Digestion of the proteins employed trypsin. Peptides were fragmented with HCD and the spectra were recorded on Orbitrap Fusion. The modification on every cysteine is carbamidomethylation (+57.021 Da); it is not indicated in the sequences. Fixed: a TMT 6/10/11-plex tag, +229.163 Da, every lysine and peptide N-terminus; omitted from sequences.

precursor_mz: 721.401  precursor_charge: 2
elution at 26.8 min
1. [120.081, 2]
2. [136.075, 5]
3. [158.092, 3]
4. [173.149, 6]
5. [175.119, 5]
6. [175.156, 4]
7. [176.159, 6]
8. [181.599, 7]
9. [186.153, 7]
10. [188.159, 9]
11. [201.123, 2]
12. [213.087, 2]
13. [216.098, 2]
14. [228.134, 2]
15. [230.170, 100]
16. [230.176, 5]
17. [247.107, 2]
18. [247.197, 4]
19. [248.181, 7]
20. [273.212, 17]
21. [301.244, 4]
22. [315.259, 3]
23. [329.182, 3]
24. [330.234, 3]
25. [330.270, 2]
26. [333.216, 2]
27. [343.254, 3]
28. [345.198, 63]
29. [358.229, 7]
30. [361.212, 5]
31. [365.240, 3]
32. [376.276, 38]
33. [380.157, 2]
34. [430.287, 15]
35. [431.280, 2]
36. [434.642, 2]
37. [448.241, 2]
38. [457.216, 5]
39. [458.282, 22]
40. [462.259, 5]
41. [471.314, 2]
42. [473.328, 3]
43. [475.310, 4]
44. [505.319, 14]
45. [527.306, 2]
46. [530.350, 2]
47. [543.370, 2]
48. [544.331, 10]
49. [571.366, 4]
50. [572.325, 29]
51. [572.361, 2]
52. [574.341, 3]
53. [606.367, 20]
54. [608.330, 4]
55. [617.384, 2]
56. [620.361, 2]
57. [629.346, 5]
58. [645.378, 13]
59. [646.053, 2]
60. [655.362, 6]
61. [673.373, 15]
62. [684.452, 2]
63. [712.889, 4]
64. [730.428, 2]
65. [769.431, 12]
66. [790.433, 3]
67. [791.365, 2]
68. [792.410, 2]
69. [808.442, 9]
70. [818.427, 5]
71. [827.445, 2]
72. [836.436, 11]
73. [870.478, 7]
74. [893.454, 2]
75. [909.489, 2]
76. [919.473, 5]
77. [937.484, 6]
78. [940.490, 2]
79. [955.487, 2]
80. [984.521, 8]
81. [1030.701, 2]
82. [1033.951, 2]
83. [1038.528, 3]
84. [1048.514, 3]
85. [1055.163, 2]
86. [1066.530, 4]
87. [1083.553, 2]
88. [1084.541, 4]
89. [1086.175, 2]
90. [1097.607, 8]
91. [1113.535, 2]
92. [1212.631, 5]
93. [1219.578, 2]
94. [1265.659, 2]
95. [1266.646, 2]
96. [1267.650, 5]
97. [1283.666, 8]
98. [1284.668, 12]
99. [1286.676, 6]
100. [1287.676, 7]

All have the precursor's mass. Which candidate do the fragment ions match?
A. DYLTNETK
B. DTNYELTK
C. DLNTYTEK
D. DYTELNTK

It's C: DLNTYTEK. b and y ions matched to peaks: 6 for A, 4 for B, 14 for C and 4 for D.

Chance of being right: 99%
Labelled peaks:
136.08 → Imm-Y
216.10 → NT internal
228.13 → LN internal
230.17 → tag ion
329.18 → LNT internal
345.20 → b1
376.28 → y1
430.29 → a2
458.28 → b2
505.32 → y2
544.33 → a3
572.33 → b3
606.37 → y3
645.38 → a4
655.36 → b4-H2O
673.37 → b4
712.89 → precursor-NH3++
769.43 → y4
808.44 → a5
818.43 → b5-H2O
836.44 → b5
870.48 → y5
909.49 → a6
919.47 → b6-H2O
937.48 → b6
984.52 → y6
1038.53 → a7
1048.51 → b7-H2O
1066.53 → b7
1097.61 → y7